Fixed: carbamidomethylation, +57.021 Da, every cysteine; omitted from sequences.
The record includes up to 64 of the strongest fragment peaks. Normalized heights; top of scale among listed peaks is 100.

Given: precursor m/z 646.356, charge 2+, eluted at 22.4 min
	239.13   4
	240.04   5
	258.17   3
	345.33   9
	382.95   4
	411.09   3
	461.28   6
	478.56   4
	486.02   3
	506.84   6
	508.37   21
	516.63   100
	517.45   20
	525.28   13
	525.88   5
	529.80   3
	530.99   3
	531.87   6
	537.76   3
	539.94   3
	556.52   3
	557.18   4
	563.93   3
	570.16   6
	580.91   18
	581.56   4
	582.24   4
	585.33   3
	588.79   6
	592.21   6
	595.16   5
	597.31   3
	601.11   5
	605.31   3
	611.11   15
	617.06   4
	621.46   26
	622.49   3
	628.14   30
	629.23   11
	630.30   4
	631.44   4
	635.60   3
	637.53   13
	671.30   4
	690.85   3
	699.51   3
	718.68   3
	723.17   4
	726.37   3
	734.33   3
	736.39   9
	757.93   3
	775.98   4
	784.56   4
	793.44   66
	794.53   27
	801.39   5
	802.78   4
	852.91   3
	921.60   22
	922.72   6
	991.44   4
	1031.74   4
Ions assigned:
mz,ion
516.63,y9-H2O²⁺
793.44,y7
794.53,y7 iso1
621.46,y5
921.60,y8
508.37,y4
580.91,y10-H2O²⁺
525.28,y9²⁺
637.53,p-H2O²⁺
736.39,y6
345.33,y3
922.72,y8 iso1
784.56,b7
622.49,y5 iso1
556.52,b5
Suggested sequence: LEQKGDIYLGR, secure
Mods: none; Calculated mass: 1290.6932 Da; Explained intensity: 57%; Bonds covered: 7 of 10; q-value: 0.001; Protein's organism: Trypanosoma brucei; Measured neutral mass: 1290.697 Da

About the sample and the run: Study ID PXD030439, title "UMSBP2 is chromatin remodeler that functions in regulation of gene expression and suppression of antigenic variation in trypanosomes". The analysed material came from Trypanosoma brucei. Proteolysis: trypsin. Peptides were fragmented with CID and the spectra were recorded on LTQ Orbitrap. Expect fragment mass errors of up to 0.5 m/z.